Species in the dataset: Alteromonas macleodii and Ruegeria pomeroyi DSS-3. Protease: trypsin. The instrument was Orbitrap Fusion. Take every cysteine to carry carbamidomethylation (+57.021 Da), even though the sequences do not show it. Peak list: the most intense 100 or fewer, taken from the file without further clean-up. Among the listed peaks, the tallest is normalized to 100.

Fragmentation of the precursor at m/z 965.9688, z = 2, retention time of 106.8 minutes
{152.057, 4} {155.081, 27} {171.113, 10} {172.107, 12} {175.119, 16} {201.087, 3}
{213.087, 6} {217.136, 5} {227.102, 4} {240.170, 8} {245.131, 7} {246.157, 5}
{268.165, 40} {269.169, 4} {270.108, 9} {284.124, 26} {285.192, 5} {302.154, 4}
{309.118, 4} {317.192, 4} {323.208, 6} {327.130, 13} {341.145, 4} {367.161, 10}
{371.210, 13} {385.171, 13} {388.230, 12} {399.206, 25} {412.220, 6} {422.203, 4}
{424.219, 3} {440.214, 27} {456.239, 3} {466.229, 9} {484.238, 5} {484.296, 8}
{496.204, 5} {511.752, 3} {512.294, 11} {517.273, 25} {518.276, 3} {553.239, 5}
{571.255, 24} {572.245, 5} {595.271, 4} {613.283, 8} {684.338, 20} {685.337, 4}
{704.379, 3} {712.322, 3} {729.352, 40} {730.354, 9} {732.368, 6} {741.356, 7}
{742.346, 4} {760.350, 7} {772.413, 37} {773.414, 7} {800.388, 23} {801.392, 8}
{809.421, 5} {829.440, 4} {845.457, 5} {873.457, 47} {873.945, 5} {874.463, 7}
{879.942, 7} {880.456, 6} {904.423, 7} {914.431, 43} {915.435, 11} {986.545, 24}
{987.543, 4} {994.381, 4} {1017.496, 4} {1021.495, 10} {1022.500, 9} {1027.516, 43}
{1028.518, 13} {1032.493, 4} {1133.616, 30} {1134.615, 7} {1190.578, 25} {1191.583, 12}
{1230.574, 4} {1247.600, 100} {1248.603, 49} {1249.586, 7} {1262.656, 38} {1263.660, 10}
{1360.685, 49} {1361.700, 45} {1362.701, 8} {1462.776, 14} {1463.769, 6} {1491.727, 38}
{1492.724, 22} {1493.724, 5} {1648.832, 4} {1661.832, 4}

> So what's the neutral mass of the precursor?
Applying (m/z − 1.00728) × 2 yields 1929.923 Da.

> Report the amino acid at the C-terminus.
Arginine [R].

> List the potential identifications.
GDPGLMLGYLNAPDEAAAR, 0.99

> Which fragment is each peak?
[(1247.600, "y12"), (1248.603, "y12 iso1"), (1360.685, "y13"), (1361.700, "y13 iso1"), (1027.516, "y10"), (914.431, "y9"), (268.165, "int PGL"), (729.352, "y7"), (1491.727, "y14"), (155.081, "int PG"), (440.214, "b5"), (284.124, "int APD"), (399.206, "int PGLM"), (517.273, "y5"), (1190.578, "y11"), (571.255, "b6"), (800.388, "y8"), (1492.724, "y14 iso1"), (684.338, "b7"), (175.119, "y1"), (327.130, "b4"), (1028.518, "y10 iso1"), (1191.583, "y11 iso1"), (388.230, "y4"), (915.435, "y9 iso1"), (171.113, "int GL"), (270.108, "b3"), (730.354, "y7 iso1"), (1362.701, "y13 iso2"), (801.392, "y8 iso1"), (741.356, "b8"), (245.131, "int LM"), (904.423, "b9"), (879.942, "y17^2"), (213.087, "int DP"), (412.220, "a5"), (553.239, "b6-H2O"), (246.157, "y2"), (217.136, "int LM-CO"), (1493.724, "y14 iso2"), (685.337, "b7 iso1"), (317.192, "y3"), (302.154, "int GLM"), (269.169, "int PGL iso1"), (1661.832, "y16"), (422.203, "b5-H2O"), (309.118, "b4-H2O"), (1230.574, "y12-NH3"), (518.276, "y5 iso1"), (201.087, "int EA"), (712.322, "y7-NH3")]
Looks chimeric with: VSPGETVEFITPAGGAMLR (2+, m/z 966.50): y8 772.413, y9 873.457, y10 986.545, y11 1133.616, y12 1262.656, y14 1462.776, y16 1648.832